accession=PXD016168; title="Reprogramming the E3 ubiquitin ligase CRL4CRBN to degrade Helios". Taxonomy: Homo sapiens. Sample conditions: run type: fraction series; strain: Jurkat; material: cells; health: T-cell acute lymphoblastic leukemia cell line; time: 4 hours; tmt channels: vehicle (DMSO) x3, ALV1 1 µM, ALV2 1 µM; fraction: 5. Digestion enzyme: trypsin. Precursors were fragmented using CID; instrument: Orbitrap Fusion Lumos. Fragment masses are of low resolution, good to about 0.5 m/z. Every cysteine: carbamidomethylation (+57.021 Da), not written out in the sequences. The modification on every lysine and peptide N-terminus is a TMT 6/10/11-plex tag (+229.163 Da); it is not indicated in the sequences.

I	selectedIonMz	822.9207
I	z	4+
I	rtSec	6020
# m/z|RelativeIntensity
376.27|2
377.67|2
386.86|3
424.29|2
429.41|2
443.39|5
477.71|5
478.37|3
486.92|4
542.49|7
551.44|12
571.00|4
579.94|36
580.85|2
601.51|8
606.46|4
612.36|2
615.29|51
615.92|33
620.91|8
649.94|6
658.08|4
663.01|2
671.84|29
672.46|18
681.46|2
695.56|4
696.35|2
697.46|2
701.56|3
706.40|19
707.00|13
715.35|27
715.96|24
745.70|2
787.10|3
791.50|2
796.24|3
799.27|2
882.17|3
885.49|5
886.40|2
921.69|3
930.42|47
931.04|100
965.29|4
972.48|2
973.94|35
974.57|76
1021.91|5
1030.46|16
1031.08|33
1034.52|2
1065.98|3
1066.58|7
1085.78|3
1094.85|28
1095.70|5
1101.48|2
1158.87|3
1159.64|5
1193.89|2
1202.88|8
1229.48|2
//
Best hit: GHSTCLSEGALSPDGTVLATASHDGYVK [0.99]
Calculated mass: 3287.6498 Da; Explained intensity: 45%; Bond coverage: 13 of 27; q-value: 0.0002; Protein's organism: Homo sapiens; Stretches of unproven order: G1-H2, S3-T4, C5-L6, D14-A21, S22-D24, G25-V27
Matched peaks: y1 376.27, b2 424.29, b8^2+ 551.44, b9^2+ 579.94, b4 612.36, b10^2+ 615.29, y16^3+ 620.91, b11^2+ 671.84, y4 695.56, b12-H2O^2+ 706.40, b12^2+ 715.35, y15^2+ 882.17, b6 885.49, b6 isotope 886.40, y16^2+ 930.42, b7 972.48, y17^2+ 973.94, y18^2+ 1030.46, y7 1034.52, y19^2+ 1065.98, y20^2+ 1094.85, b8 1101.48, y22^2+ 1202.88, b10 1229.48